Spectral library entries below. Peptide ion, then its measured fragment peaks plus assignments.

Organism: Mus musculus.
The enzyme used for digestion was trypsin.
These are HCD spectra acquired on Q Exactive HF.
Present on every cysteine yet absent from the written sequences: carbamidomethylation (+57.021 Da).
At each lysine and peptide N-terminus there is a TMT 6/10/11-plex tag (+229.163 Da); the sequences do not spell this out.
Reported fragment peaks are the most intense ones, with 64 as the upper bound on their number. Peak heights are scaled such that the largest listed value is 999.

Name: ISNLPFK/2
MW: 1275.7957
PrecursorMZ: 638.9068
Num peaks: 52
120.081 41 imm F
121.960 18
136.076 25
143.245 20
155.126 17
173.150 35
175.119 38
186.153 27
188.160 33
192.744 19
202.082 31 int SN
217.134 20
228.929 22
230.170 999 tag ion
230.177 51
246.939 22
248.181 162
299.186 20
301.423 212
301.433 69
312.704 18
315.259 208 a1
337.087 19
343.254 181 b1
343.868 20
376.276 293 y1
397.806 20
400.278 19
406.184 25
430.287 128 b2
430.816 40
444.302 22
462.271 21
463.783 20
466.279 25
469.055 20
481.835 36
516.334 43 a3
523.345 30 y2
526.318 78 b3-H2O
544.329 317 b3
549.681 18
620.397 385 y3
629.419 121 a4
657.413 118 b4
725.801 79
733.481 33 y4
934.556 87 y6
1075.388 21
1122.683 40
1260.858 21
1311.835 22
Conf.: 0.99